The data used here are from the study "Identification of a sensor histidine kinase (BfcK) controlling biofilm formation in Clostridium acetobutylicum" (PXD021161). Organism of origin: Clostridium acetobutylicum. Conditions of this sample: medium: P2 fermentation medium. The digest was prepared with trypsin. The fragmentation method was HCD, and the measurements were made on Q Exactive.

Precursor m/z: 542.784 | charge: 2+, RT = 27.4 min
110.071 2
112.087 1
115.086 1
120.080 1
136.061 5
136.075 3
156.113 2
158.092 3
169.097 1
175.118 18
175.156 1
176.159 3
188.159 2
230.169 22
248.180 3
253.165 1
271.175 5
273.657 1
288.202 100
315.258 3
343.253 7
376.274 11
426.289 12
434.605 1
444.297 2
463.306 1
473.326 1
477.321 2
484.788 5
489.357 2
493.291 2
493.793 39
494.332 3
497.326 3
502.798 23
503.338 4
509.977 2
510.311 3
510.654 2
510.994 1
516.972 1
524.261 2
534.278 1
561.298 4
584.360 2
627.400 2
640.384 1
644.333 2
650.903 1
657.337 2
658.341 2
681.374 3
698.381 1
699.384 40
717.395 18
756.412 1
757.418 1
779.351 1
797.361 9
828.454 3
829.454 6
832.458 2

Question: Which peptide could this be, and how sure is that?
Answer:
* [TMT6plex]-LT[Phospho]ASDIR | 98%

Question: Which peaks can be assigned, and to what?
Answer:
175.118: y1
288.202: y2
561.298: y5
343.253: b1
524.261: b2
797.361: b5
158.092: y1-NH3
271.175: y2-NH3
644.333: y6-H3PO4
426.289: b2-H3PO4
497.326: b3-H3PO4
584.360: b4-H3PO4
699.384: b5-H3PO4
779.351: b5-H2O
315.258: a1
493.793: precursor-H3PO4^2
112.087: imm. R-NH3
230.169: cleaved tag

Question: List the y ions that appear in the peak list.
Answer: y1, y2 and y5.

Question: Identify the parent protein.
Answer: Electron transfer flavoprotein subunit alpha (etfA, P52039), residues 191 to 197.